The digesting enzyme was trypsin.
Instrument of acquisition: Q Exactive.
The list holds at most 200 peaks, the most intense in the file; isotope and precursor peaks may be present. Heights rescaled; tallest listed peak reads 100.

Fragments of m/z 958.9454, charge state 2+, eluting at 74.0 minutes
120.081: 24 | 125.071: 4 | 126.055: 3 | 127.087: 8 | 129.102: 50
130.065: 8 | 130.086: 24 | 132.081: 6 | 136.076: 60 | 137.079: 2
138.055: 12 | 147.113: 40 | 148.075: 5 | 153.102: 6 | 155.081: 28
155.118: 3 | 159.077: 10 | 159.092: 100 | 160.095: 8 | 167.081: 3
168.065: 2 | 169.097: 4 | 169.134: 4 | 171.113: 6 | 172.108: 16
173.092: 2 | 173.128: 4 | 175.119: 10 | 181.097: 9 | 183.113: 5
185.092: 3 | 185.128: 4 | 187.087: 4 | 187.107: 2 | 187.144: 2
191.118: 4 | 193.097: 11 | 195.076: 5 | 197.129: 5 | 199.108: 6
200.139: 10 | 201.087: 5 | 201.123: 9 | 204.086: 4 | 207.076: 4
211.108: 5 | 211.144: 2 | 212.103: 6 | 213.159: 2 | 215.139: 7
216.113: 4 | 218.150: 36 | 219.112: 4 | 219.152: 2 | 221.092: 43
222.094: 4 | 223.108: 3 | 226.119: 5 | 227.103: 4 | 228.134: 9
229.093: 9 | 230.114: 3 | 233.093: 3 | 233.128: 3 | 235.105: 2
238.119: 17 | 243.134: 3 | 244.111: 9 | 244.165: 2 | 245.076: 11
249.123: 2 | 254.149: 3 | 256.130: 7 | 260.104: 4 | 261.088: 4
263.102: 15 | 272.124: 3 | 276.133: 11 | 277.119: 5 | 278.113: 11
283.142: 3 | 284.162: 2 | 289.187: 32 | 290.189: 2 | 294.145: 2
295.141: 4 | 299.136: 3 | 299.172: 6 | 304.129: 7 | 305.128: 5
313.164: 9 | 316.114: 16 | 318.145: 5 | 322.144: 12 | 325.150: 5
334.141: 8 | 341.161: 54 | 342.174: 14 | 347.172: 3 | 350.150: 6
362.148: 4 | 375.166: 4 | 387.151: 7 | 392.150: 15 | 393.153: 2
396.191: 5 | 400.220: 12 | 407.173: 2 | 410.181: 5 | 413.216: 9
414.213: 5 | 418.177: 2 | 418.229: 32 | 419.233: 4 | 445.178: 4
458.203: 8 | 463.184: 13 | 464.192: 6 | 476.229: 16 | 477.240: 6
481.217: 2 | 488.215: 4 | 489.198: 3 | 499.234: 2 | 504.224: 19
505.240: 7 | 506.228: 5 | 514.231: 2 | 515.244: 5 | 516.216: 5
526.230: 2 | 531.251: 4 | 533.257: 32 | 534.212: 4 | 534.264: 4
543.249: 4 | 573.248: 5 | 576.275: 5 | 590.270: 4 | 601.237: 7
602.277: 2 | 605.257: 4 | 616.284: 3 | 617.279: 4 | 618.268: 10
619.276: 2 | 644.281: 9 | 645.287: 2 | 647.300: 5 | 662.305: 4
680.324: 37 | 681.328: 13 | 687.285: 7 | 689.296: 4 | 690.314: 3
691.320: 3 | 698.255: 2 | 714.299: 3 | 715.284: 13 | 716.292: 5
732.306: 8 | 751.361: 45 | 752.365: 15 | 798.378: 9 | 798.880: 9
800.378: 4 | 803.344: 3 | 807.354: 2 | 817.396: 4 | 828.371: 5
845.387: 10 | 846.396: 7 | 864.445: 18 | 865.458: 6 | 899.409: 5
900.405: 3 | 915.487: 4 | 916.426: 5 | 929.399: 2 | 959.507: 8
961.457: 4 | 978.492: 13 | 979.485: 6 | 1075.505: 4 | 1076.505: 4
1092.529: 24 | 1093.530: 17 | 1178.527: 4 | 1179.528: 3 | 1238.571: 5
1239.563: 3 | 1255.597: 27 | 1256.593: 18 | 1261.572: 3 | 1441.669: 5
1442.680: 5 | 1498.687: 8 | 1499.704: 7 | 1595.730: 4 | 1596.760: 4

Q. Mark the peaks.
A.
y1 +K: 147.113
y2 +A: 218.150
y3 +A: 289.187
y4 +E: 418.229
y5 +D: 533.257
y6 +F: 680.324
y7 +A: 751.361
y8 +L: 864.445
y9 +N: 978.492
y10 +N: 1092.529
y11 +Y: 1255.597
y12 +W: 1441.669
y13 +G: 1498.687
y14++ +P: 798.378
b2 +YG: 221.092
y1-H2O: 129.102
y1-NH3: 130.086
y2-H2O: 200.139
y2-NH3: 201.123
y4-H2O: 400.220
y5-H2O: 515.244
y9-NH3: 961.457
y10-NH3: 1075.505
y11-NH3: 1238.571
b3-H2O: 304.129
b5-H2O: 458.203
b6-H2O: 644.281
a2: 193.097
a3: 294.145
int. PG-CO: 127.087
int. PG: 155.081
int. GT: 159.077
int. TP-CO: 171.113
int. EA-CO: 173.092
int. TP-H2O: 181.097
int. LA: 185.128
int. AF-CO: 191.118
int. TP: 199.108
int. EA: 201.087
int. AF: 219.112
int. NL: 228.134
int. NN: 229.093
int. GTP-H2O: 238.119
int. DE: 245.076
int. GTP: 256.130
int. FD: 263.102
int. EAA: 272.124
int. YN: 278.113
int. NLA: 299.172
int. DEA: 316.114
int. AFD: 334.141
int. PGW: 341.161
int. NNL: 342.174
int. WY: 350.150
int. DEAA: 387.151
int. GWY: 407.173
int. NNLA: 413.216
int. AFDE: 463.184
int. WYN: 464.192
int. PGWY: 504.224
int. YNNL: 505.240
int. PGWYN: 618.268
int. PGWYNN: 732.306
Imm-F: 120.081
Imm-Y: 136.076
Imm-W: 159.092
Imm-Y iso1: 137.079
Imm-W iso1: 160.095
y2 iso1: 219.152
b2 iso1: 222.094
y3 iso1: 290.189
y4 iso1: 419.233
y5 iso1: 534.264
int. PGWYN iso1: 619.276
b6-H2O iso1: 645.287
y6 iso1: 681.328
y7 iso1: 752.365
y14++ iso1: 798.880
y10-NH3 iso1: 1076.505
y10 iso1: 1093.530
y11 iso1: 1256.593
y12 iso1: 1442.680

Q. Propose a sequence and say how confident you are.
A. YGTPGWYNNLAFDEAAK, 0.99